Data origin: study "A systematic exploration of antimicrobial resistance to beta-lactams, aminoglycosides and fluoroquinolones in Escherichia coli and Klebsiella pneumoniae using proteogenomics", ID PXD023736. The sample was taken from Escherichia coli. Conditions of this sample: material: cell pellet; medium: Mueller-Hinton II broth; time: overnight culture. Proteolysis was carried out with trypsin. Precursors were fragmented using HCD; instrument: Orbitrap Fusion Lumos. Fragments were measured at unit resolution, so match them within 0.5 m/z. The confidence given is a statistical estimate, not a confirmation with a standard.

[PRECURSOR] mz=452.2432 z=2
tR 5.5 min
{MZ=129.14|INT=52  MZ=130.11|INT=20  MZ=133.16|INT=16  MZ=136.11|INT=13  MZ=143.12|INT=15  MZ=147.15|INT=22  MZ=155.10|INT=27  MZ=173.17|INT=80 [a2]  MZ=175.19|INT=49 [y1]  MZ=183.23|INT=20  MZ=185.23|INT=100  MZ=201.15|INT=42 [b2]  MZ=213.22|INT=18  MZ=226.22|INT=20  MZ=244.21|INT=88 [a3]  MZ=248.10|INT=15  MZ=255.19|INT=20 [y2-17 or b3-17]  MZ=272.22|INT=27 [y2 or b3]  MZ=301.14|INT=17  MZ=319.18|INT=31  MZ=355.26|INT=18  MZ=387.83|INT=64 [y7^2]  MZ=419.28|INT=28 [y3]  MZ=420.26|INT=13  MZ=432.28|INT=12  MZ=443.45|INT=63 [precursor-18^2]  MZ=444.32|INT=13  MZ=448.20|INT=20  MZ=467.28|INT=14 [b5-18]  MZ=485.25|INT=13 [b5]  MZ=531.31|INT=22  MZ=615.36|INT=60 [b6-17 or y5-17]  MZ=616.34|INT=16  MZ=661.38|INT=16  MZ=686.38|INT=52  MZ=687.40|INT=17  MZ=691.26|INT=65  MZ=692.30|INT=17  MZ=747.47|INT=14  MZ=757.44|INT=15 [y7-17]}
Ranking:
#1 EAAGRFPR | 99%
Modifications: none; Precursor mass error: -0.4 ppm; Matched intensity: 45%; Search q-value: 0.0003; Species: Escherichia coli; Precursor neutral mass: 902.472 Da; Stretches of unproven order: A3-R5, F6-P7